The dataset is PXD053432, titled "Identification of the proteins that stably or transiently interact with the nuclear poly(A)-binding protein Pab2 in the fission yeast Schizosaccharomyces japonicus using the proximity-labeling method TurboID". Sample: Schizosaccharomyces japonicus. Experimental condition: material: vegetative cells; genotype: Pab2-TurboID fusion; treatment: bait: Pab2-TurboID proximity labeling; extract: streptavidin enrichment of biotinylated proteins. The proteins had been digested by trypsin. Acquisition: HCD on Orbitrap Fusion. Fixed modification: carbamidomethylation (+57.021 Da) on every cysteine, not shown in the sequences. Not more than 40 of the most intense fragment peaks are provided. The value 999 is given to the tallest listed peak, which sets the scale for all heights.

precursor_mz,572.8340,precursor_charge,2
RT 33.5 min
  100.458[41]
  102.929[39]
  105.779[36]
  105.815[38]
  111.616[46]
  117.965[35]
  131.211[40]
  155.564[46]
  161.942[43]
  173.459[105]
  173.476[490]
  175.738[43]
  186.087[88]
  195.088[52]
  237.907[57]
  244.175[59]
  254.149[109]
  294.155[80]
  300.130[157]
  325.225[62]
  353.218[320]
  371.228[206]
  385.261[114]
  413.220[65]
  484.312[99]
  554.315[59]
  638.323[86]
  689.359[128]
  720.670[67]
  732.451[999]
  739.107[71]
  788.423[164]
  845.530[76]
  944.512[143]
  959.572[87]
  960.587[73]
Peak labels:
385.261: y3 +PLR
732.451: y6 +PHI
845.530: y7 +I
959.572: y8 +N
186.087: b2 +NA
300.130: b3 +N
413.220: b4 +I
Leading candidate: NANIPHIPLR (90%)
Modified residues: none
Formula: C51H85N17O13
Calculated monoisotopic mass: 1143.6513 Da
Share of listed intensity explained: 36%
Protein: Methionine aminopeptidase (fma2, T0TB01)
Order not fixed by the main ion series: N1-A2, P5-I7, P8-R10